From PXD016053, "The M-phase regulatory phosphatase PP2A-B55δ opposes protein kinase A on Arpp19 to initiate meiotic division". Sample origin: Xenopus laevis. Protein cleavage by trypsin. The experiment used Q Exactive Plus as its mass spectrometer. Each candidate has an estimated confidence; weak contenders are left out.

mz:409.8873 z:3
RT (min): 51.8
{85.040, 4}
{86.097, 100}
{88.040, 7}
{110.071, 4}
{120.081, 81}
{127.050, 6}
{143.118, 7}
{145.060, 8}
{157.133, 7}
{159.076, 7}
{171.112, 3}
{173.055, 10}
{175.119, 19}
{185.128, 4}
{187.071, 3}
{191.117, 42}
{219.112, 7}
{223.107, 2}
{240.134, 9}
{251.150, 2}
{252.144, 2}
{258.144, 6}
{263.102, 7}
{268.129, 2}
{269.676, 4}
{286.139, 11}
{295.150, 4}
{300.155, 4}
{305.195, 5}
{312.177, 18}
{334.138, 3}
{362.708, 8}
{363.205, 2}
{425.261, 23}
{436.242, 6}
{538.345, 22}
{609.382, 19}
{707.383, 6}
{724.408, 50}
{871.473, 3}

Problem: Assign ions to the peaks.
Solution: y1 +R 175.12, y2 +H 312.18, y5 +QQR 724.41, y5++ 362.71, y6 +F 871.47, y6++ 436.24, y2-NH3 295.15, y5-NH3 707.38, immonium H 110.07, immonium F 120.08

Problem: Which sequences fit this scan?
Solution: ERAFQQRHR
Estimated confidence: fairly high, 95%

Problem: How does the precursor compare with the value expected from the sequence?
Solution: Error in ppm: +1.6 (calculated m/z 409.8866).

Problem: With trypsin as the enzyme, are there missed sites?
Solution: 2 missed, following R2 and R7.

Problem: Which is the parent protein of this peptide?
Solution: Uncharacterized protein (XELAEV_18042494mg, A0A974C4D1), residues 277 to 285.